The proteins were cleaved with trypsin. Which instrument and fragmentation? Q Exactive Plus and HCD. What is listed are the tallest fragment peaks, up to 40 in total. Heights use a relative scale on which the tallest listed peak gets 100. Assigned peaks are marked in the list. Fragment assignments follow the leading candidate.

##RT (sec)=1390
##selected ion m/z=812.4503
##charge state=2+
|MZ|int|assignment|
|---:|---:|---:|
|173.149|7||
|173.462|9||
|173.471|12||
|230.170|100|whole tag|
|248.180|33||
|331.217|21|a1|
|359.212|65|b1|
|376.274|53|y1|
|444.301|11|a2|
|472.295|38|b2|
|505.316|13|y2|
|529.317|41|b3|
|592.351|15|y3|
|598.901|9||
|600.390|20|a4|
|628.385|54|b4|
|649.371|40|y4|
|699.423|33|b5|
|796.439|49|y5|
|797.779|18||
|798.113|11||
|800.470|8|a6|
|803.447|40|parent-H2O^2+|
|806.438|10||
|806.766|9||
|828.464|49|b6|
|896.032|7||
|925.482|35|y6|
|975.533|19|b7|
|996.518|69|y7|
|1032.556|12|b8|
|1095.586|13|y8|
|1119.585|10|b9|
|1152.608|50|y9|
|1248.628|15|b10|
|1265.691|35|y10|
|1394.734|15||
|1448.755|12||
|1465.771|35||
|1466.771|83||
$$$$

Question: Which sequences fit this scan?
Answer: (tmt)-ELGVAEFGSEK(tmt), probability 0.99

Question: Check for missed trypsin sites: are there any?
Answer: None present.